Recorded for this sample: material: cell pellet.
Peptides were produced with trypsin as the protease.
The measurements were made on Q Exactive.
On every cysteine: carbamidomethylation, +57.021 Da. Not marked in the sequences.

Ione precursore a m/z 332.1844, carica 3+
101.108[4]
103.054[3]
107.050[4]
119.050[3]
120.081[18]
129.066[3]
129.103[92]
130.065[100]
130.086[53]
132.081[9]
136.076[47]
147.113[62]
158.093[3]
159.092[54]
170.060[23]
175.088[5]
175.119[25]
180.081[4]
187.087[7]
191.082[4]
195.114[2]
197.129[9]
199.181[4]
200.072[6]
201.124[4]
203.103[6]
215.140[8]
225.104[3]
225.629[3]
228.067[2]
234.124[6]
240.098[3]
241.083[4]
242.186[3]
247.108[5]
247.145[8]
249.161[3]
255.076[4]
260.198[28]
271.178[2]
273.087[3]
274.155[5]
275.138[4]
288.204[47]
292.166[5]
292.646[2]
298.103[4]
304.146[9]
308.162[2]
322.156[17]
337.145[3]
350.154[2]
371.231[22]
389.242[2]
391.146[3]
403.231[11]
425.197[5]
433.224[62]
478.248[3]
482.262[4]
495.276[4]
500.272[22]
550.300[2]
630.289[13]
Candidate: KYWQELK
Est. probability: 95%
Precursor error: +3.0 ppm | Explained intensity: 46% | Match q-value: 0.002 | Protein match: NADPH-dependent glutamate synthase (sudA, A0A0B7GTF1) | Location: 20-26 | Observed mass: 993.531 Da | Order not shown by the fragments: K1-Y2
Fragment matches:
m/z 101.11: a1
m/z 129.10: y1-18
m/z 130.09: y1-17
m/z 136.08: imm. Y
m/z 147.11: y1
m/z 159.09: imm. W
m/z 242.19: y2-18
m/z 260.20: y2
m/z 274.16: b2-18
m/z 275.14: b2-17
m/z 292.17: b2
m/z 371.23: y3-18
m/z 389.24: y3
m/z 478.25: b3
m/z 500.27: y4-17